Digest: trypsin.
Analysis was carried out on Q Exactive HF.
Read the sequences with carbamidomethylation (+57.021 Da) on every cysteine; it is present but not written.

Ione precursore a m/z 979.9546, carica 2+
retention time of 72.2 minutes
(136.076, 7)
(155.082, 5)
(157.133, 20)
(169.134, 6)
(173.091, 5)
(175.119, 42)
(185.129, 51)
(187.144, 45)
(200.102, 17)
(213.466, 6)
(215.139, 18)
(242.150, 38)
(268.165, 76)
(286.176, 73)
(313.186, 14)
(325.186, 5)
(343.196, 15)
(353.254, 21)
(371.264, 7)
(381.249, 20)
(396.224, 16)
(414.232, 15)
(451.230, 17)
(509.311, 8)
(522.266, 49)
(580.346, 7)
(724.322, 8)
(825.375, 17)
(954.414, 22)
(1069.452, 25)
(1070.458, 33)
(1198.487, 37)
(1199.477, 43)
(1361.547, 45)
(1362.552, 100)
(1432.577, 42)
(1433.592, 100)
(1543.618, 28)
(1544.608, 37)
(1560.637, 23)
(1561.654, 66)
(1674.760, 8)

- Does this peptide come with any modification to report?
  No, nothing to report.

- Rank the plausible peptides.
  LATIQAYEDETSDAFER
Confidence in the match: fairly confident
Alternatives: n/a

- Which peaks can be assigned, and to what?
  175.119	y1
451.230	y3
522.266	y4
724.322	y6
825.375	y7
954.414	y8
1069.452	y9
1198.487	y10
1361.547	y11
1432.577	y12
1560.637	y13
185.129	b2
286.176	b3
1543.618	y13-NH3
268.165	b3-H2O
381.249	b4-H2O
509.311	b5-H2O
580.346	b6-H2O
157.133	a2
155.082	internal AT-H2O
173.091	internal AT
187.144	internal TI-CO
200.102	internal QA
215.139	internal TI
242.150	internal IQ
313.186	internal IQA
325.186	internal TIQ-H2O
343.196	internal TIQ
414.232	internal ATIQ
136.076	Imm-Y
1070.458	y9 isotope
1544.608	y13-NH3 isotope

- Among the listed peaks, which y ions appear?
  y1, y3, y4, y6, y7, y8, y9, y10, y11, y12 and y13.

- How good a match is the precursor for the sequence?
  Referenced to the computed m/z of 979.9525, the error is +2.1 ppm.

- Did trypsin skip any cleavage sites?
  Zero.

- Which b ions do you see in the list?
  b2 and b3.